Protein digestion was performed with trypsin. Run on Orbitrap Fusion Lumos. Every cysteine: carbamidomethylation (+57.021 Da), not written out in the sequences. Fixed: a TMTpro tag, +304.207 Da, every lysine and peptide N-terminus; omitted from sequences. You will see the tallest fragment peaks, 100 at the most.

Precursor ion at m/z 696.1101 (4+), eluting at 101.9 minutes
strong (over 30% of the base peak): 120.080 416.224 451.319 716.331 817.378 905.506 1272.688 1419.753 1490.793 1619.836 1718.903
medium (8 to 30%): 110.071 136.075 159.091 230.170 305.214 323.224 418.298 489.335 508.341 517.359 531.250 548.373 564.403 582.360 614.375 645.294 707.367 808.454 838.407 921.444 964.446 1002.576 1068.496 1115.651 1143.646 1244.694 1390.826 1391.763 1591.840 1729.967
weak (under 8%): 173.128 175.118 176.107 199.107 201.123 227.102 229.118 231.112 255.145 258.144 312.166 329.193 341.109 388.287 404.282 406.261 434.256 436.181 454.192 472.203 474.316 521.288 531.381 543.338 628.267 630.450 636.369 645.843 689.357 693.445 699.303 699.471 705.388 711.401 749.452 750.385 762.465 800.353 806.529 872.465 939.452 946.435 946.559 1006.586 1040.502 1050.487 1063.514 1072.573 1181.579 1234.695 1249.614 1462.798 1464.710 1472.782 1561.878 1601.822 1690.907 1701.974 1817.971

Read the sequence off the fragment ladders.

Given a precursor m/z of 696.1101 and a charge of 4+, the neutral mass equals 2780.411 Da.

The y ladder begins at 19.018 (water plus a proton) and is read from the C-terminus:
y1 175.118: +156.100 = R
y3 329.193: +154.075 = maybe G + P; order not shown
y4 416.224: +87.031 = S
y5 531.250: +115.026 = D
y6 645.294: +114.044 = N
y7 716.331: +71.037 = A
y8 817.378: +101.047 = T
y9 964.446: +147.068 = F
y10 1063.514: +99.068 = V
The gap from the last y ion to the whole peptide (MH+) is 1717.90, which corresponds to a stretch of undetermined residues

From a start of one proton (1.007), the b ions read from the N-terminal end:
b 762.465: +761.458 = a stretch of undetermined residues
b 1006.586: +244.121 = maybe F + P, or L/I + M; order not shown
b 1143.646: +137.060 = H
b 1272.688: +129.042 = E
b 1419.753: +147.065 = F
b 1490.793: +71.040 = A
b 1619.836: +129.043 = E
b 1718.903: +99.067 = V
b 1817.971: +99.068 = V

Result: (761.458 Da)(244.121 Da)HEFAEVVFTANDS(154.075 Da)R, incomplete where a mass is shown.

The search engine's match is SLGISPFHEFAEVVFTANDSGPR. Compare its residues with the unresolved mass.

The gap of 761.458 is [+304.2071]-SLGIS, calculated 761.461.
The gap of 244.121 is PF, calculated 244.121.
The gap of 154.075 is GP, calculated 154.074.
Its calculated mass is 2780.409 Da, and the precursor gives 2780.411.

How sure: 0.98
Assigned peaks:
  110.071 imm(H)
  120.080 imm(F)
  173.128 IS-CO internal
  175.118 y(1)
  201.123 IS internal
  229.118 EV internal
  255.145 y(2)-NH3
  258.144 GIS internal
  305.214 intact tag
  312.166 y(3)-NH3
  329.193 y(3)
  416.224 y(4)
  531.250 y(5)
  628.267 y(6)-NH3
  645.294 y(6)
  699.303 y(7)-NH3
  716.331 y(7)
  762.465 b(5)
  800.353 y(8)-NH3
  817.378 y(8)
  946.435 y(9)-H2O
  964.446 y(9)
  1006.586 b(7)
  1063.514 y(10)
  1115.651 a(8)
  1143.646 b(8)
  1244.694 a(9)
  1272.688 b(9)
  1391.763 a(10)
  1419.753 b(10)
  1462.798 a(11)
  1472.782 b(11)-H2O
  1490.793 b(11)
  1591.840 a(12)
  1601.822 b(12)-H2O
  1619.836 b(12)
  1690.907 a(13)
  1718.903 b(13)
  1817.971 b(14)